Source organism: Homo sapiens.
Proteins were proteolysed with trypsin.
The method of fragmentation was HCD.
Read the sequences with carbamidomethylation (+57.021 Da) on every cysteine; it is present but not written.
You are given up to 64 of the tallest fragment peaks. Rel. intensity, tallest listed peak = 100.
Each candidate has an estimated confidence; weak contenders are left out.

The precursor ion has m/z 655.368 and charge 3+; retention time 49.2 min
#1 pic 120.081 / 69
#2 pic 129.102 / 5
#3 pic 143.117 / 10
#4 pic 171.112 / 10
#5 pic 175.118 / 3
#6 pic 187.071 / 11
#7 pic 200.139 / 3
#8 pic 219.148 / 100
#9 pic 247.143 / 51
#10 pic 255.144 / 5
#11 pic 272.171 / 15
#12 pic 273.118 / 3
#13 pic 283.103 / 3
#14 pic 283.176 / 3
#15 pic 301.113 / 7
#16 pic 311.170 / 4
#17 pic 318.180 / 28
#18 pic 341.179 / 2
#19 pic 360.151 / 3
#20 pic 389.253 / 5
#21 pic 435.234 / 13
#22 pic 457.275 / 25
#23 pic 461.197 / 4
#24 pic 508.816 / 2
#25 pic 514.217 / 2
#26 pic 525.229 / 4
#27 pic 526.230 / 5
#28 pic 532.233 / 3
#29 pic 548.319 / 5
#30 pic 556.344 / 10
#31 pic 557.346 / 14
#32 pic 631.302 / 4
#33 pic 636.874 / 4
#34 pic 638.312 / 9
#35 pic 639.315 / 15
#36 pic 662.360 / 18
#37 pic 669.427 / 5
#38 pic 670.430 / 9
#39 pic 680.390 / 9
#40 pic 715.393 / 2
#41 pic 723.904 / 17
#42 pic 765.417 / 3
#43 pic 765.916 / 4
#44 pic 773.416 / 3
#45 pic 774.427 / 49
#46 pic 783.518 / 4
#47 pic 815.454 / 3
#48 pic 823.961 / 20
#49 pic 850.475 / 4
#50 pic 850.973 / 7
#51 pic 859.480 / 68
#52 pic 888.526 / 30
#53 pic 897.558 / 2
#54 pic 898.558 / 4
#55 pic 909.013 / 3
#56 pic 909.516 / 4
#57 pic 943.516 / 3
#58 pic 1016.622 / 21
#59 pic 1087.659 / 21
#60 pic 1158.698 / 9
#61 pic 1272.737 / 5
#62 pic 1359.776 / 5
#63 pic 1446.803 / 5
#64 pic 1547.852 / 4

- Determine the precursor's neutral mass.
  1963.082 Da, i.e. (m/z − 1.00728) × 3.

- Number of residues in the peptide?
  Residues: 18.

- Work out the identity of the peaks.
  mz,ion
219.148,a2
120.081,Imm-F
859.480,y16^2
247.143,b2
774.427,y14^2
888.526,y7
318.180,b3
1016.622,y8
1087.659,y9
823.961,y15^2
662.360,y5
723.904,y13^2
272.171,y2
435.234,y3
143.117,internal-VA-CO
171.112,internal-VA
680.390,y12^2
1158.698,y10
850.973,y16-NH3^2
548.319,y4
1272.737,y11
255.144,y2-NH3
1446.803,y13
1359.776,y12
850.475,y16-H2O^2
909.516,y17^2 13C
765.916,y14-NH3^2
1547.852,y14
636.874,y11^2
175.118,y1
765.417,y14-H2O^2
909.013,y17^2
360.151,internal-SSNA
200.139,internal-AK
815.454,y15-NH3^2
273.118,internal-SNA
508.816,y8^2
715.393,y13-NH3^2

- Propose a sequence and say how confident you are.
  FVAVTSSNAAKLLNLYPR
ID confidence: 99%